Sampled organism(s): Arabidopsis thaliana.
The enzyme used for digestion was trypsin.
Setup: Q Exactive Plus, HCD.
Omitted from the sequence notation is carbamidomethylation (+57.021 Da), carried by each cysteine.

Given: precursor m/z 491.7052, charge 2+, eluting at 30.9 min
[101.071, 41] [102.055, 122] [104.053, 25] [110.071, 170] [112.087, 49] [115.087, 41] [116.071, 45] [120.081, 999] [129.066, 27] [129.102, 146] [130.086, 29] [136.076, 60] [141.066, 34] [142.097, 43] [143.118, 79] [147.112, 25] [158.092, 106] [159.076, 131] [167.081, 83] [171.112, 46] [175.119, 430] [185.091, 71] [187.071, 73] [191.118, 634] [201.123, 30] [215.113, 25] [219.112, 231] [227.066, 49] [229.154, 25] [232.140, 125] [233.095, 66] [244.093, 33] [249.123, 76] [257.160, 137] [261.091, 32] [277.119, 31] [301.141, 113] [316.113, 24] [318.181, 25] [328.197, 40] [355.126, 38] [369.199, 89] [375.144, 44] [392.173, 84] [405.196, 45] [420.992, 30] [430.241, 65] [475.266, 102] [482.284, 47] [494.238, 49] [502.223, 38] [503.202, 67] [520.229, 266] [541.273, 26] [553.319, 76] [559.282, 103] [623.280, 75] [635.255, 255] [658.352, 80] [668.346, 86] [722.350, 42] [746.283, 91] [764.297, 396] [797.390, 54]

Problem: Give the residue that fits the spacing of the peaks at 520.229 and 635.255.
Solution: The residue matching the gap of 115.026 is aspartate (D), residue mass 115.027.

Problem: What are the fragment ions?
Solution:
175.119	y1 +R
232.140	y2 +G
392.173	y3 +C
520.229	y4 +Q
635.255	y5 +D
764.297	y6 +E
219.112	b2 +AF
158.092	y1-NH3
215.113	y2-NH3
375.144	y3-NH3
503.202	y4-NH3
746.283	y6-H2O
191.118	a2
244.093	internal DQ
249.123	internal FE-CO
277.119	internal FE
101.071	Imm-Q
102.055	Imm-E
112.087	Imm-R-NH3
120.081	Imm-F

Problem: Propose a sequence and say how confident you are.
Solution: AFEDQCGR
Certainty: 99%

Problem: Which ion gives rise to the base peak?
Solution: The peak at m/z 120.081 is assigned to Imm-F, which represents the immonium ion of phenylalanine.